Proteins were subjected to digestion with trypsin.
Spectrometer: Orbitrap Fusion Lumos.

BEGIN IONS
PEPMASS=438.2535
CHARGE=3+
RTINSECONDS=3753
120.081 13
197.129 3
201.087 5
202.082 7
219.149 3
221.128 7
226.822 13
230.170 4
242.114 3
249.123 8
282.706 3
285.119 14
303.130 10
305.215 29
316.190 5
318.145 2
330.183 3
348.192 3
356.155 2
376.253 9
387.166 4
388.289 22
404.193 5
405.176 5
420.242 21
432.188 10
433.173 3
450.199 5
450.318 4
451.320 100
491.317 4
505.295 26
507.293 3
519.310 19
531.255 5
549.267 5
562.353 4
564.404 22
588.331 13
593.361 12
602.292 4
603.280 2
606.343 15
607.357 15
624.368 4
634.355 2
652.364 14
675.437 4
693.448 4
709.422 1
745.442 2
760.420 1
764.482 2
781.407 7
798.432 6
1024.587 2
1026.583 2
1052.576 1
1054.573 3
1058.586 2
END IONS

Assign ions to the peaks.
451.32 [y1]; 305.22 [tag ion]; 564.40 [y2]; 285.12 [b3-H2O]; 120.08 [immonium F]; 303.13 [b3]; 432.19 [b4-H2O]; 249.12 [internal-TF]; 221.13 [internal-TF-CO]; 202.08 [b2]; 450.20 [b4]; 201.09 [internal-AE]; 549.27 [b5]; 531.26 [b5-H2O]; 693.45 [y3]; 675.44 [y3-H2O]; 602.29 [b6-H2O]; 433.17 [b4-NH3]; 330.18 [internal-TFV-H2O]; 282.71 [y2++]; 348.19 [internal-TFV]; 764.48 [y4]; 603.28 [b6-NH3]

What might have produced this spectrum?
SNTFVAELK[TMTpro]
Match probability: 0.99

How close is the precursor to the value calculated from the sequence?
The theoretical value, m/z 438.2526, yields a relative error of +2.1 ppm.